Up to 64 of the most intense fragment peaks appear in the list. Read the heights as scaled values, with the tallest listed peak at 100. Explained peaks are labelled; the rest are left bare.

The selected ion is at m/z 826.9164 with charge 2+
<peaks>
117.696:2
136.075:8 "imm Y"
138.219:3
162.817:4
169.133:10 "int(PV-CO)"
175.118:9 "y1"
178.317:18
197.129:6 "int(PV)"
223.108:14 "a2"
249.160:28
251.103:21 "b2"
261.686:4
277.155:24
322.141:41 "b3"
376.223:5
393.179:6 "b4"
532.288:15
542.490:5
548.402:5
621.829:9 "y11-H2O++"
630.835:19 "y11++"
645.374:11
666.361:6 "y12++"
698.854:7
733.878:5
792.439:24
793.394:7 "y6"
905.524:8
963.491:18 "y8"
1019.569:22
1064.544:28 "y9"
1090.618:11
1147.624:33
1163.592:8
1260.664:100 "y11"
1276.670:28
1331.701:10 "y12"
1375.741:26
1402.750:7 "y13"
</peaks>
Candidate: SYAAPVTGLQEFVDR (99%)
Calculated monoisotopic mass: 1651.8206 Da | Mass error: -1.4 ppm | Share of listed intensity explained: 52% | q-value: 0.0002 | Residues whose order the peaks leave open: S1-Y2, P5-V6, G8-L9, Q10-D14
Likely interfering peptide: YIVEGANLFITQGAR [z=2] - b2 277.16, b3 376.22, y5 532.29, y6 645.37, y7 792.44, y8 905.52, y9 1019.57, y11 1147.62, y12 1276.67, y13 1375.74

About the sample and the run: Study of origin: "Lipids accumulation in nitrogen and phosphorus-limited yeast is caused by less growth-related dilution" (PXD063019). The study's record names Yarrowia lipolytica and Rhodotorula toruloides. The sample: strain: IFO0880; material: cells; method: label-free data-dependent acquisition, Orbitrap Fusion Lumos. Digested with trypsin. The fragmentation method was HCD.